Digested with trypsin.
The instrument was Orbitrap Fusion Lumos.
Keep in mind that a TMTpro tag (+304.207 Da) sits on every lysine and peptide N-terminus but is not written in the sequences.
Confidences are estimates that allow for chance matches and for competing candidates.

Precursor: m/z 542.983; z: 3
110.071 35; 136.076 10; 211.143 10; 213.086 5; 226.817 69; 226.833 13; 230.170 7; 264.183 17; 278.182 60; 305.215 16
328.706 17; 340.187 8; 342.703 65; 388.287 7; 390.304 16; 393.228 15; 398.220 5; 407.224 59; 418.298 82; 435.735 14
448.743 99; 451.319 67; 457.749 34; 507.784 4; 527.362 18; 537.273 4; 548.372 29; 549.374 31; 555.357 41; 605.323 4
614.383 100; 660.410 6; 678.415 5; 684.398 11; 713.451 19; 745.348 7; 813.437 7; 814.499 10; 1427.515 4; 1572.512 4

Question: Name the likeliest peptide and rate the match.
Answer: LHEETVYK
Confidence in the match: 99%
Runners-up: -

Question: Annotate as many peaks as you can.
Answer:
451.319,y1
614.383,y2
713.451,y3
814.499,y4
605.323,y7++
418.298,b1
555.357,b2
278.182,b2++
684.398,b3
342.703,b3++
813.437,b4
407.224,b4++
457.749,b5++
398.220,b4-H2O++
448.743,b5-H2O++
390.304,a1
527.362,a2
110.071,imm(H)
136.076,imm(Y)
305.215,cleaved tag

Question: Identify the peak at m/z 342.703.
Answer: m/z 342.703 is due to b3++, that is, the first 3 residues (LHE), charge 2+.

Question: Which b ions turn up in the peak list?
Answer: b1, b2, b3, b4 and b5.

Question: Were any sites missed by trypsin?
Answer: No, none.

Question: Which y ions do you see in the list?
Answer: y1, y2, y3, y4 and y7.